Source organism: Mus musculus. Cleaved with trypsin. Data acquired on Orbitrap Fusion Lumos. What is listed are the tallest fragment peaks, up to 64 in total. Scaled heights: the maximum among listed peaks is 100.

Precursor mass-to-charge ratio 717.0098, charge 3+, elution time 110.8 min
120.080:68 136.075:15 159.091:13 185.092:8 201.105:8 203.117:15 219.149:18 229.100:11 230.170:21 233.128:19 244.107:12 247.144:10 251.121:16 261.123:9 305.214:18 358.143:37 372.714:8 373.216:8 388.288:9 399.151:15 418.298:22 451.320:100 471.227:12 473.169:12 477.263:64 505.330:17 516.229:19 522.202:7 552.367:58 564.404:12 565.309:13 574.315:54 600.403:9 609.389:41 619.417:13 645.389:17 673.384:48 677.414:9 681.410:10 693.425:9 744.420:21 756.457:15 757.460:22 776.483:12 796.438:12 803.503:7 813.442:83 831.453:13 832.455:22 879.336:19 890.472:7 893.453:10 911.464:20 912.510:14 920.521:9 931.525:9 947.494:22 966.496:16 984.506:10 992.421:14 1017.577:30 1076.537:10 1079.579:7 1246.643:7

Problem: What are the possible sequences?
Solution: {"FMQDPMEIFVDDETK(+304.21)": "99%"}

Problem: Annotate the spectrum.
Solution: 120.080 is Imm-F, 251.121 is a2, 305.214 is tag ion, 358.143 is int(PME), 451.320 is y1, 471.227 is int(PMEI), 473.169 is int(DPME), 522.202 is b4, 552.367 is y2, 681.410 is y3, 796.438 is y4, 879.336 is b7, 893.453 is y5-18, 911.464 is y5, 992.421 is b8

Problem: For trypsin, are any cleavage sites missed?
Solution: Zero.

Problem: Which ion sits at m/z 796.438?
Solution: m/z 796.438 corresponds to y4, i.e. the last 4 residues (DETK), charge 1+.

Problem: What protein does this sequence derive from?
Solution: Spliceosome RNA helicase Ddx39b (Ddx39b, Q9Z1N5), residues 242 to 256.